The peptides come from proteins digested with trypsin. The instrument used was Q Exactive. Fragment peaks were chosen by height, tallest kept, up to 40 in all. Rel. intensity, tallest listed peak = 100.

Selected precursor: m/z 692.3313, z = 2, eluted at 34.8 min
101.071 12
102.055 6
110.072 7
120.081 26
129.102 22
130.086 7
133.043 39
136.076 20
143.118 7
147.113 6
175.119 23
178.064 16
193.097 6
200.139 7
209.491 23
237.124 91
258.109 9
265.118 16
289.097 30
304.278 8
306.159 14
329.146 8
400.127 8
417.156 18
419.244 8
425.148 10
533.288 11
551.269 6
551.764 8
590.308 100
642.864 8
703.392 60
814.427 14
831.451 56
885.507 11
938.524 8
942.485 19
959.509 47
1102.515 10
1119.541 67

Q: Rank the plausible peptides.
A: TYC[Carbamidomethyl]QQIGNLMR
Estimated confidence: 99%

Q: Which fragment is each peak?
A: 175.119: y1; 306.159: y2; 419.244: y3; 533.288: y4; 590.308: y5; 703.392: y6; 831.451: y7; 959.509: y8; 1119.541: y9; 265.118: b2; 425.148: b3; 814.427: y7-NH3; 942.485: y8-NH3; 1102.515: y9-NH3; 551.764: y9-NH3(2+); 237.124: a2; 289.097: internal-C[Carbamidomethyl]Q; 417.156: internal-C[Carbamidomethyl]QQ; 101.071: immonium Q; 133.043: immonium C(cam); 136.076: immonium Y